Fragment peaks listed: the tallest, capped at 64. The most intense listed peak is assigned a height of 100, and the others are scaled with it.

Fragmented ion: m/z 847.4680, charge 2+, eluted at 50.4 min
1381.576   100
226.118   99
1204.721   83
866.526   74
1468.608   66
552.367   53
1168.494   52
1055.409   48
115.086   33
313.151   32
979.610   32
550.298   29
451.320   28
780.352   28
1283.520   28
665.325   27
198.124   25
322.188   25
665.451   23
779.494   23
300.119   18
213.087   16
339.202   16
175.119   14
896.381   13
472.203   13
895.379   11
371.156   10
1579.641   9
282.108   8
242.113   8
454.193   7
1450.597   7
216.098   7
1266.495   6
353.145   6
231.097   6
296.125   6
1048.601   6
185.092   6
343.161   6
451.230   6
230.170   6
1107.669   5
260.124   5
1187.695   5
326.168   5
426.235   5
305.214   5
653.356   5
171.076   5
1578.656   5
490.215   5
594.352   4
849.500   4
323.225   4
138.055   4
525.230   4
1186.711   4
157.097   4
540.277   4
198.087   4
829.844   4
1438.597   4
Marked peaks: 1204.721 = y(8), 866.526 = y(5), 552.367 = y(2), 979.610 = y(6), 451.320 = y(1), 665.451 = y(3), 779.494 = y(4), 300.119 = b(3)-H2O, 213.087 = b(2)-H2O, 339.202 = int(PQI), 472.203 = b(5)-H2O, 371.156 = b(4)-H2O, 242.113 = int(TSA-H2O), 231.097 = b(2), 1107.669 = y(7), 260.124 = int(TSA), 1187.695 = y(8)-NH3, 426.235 = int(PQIS), 305.214 = tag ion, 490.215 = b(5), 594.352 = y(8)-NH3²⁺, 849.500 = y(5)-NH3, 1186.711 = y(8)-H2O, 540.277 = int(PQISN)
Peptide matches:
- ETSATPQISNLTK(+304.21) [99%]
Modified residues: a TMTpro tag on K13
Chemical formula: C66[13C]7H125N17[15N]2O26
Calculated mass: 1692.9219 Da
Mass error: -0.2 ppm
Bond coverage: 9 of 12
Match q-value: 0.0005
Neutral mass: 1692.921 Da

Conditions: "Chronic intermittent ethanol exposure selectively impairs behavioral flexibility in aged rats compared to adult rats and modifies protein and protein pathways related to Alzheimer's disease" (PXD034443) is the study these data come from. The sample was prepared from Rattus norvegicus. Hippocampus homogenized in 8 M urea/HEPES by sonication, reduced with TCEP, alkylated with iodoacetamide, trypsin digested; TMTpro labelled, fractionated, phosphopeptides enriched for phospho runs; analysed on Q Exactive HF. Sample details: material: hippocampus; time: young adult (8 weeks old at start); tmt mix: ethanol gavage and water gavage rats; fraction: 18. Enzyme used for proteolysis: trypsin. Measurements were performed with Q Exactive HF as the instrument.